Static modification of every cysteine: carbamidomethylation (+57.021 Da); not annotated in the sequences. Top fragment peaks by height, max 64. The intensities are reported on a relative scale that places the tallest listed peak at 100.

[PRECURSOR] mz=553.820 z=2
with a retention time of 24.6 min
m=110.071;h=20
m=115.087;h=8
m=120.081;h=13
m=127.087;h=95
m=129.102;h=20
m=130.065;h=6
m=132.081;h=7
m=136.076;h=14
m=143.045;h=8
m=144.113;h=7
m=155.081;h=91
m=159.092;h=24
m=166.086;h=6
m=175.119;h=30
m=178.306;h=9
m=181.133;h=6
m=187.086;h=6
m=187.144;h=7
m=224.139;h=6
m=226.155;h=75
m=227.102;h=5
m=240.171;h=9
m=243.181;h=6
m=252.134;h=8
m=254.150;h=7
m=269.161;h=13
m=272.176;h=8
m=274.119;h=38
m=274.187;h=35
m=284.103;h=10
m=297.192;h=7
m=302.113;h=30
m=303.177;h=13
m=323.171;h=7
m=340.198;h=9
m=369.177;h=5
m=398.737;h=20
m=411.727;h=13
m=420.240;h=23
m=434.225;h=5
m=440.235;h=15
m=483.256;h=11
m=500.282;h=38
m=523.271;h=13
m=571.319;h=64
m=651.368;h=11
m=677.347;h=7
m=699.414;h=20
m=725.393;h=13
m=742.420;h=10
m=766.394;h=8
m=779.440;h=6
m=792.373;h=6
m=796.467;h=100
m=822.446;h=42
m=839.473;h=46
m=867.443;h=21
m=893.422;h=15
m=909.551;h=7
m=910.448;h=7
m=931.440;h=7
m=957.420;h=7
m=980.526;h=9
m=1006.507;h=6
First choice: GPIPK[+43.0058]APEVR
P(correct): 0.85
Next best: none
Mods: carbamylation on K5 | Formula: C49H83N15O14 | Monoisotopic mass: 1105.6244 Da | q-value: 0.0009 | Neutral mass: 1105.625 Da | Order not shown by the fragments: G1-P2, P7-E8
Peaks accounted for:
m=110.071;h=20 = unknown
m=115.087;h=8 = unknown
m=120.081;h=13 = unknown
m=127.087;h=95 = a2+
m=129.102;h=20 = unknown
m=130.065;h=6 = unknown
m=132.081;h=7 = unknown
m=136.076;h=14 = unknown
m=143.045;h=8 = unknown
m=144.113;h=7 = unknown
m=155.081;h=91 = b2+
m=159.092;h=24 = unknown
m=166.086;h=6 = unknown
m=175.119;h=30 = y1+
m=178.306;h=9 = unknown
m=181.133;h=6 = unknown
m=187.086;h=6 = unknown
m=187.144;h=7 = unknown
m=224.139;h=6 = unknown
m=226.155;h=75 = unknown
m=227.102;h=5 = internal-PE
m=240.171;h=9 = a3+
m=243.181;h=6 = unknown
m=252.134;h=8 = unknown
m=254.150;h=7 = unknown
m=269.161;h=13 = internal-PK[+43.0058]
m=272.176;h=8 = unknown
m=274.119;h=38 = unknown
m=274.187;h=35 = y2+
m=284.103;h=10 = unknown
m=297.192;h=7 = unknown
m=302.113;h=30 = unknown
m=303.177;h=13 = unknown
m=323.171;h=7 = unknown
m=340.198;h=9 = internal-PK[+43.0058]A
m=369.177;h=5 = unknown
m=398.737;h=20 = unknown
m=411.727;h=13 = y7-NH3++
m=420.240;h=23 = y7++
m=434.225;h=5 = unknown
m=440.235;h=15 = unknown
m=483.256;h=11 = y4-NH3+
m=500.282;h=38 = y4+
m=523.271;h=13 = unknown
m=571.319;h=64 = y5+
m=651.368;h=11 = unknown
m=677.347;h=7 = unknown
m=699.414;h=20 = unknown
m=725.393;h=13 = y6-NH3+
m=742.420;h=10 = y6+
m=766.394;h=8 = unknown
m=779.440;h=6 = unknown
m=792.373;h=6 = unknown
m=796.467;h=100 = unknown
m=822.446;h=42 = y7-NH3+
m=839.473;h=46 = y7+
m=867.443;h=21 = unknown
m=893.422;h=15 = unknown
m=909.551;h=7 = unknown
m=910.448;h=7 = unknown
m=931.440;h=7 = unknown
m=957.420;h=7 = unknown
m=980.526;h=9 = unknown
m=1006.507;h=6 = unknown

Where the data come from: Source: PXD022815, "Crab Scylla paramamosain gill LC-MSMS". In terms of species, the sample is from Scylla paramamosain. Cleavage enzyme: trypsin. Setup: Orbitrap Fusion Lumos, HCD.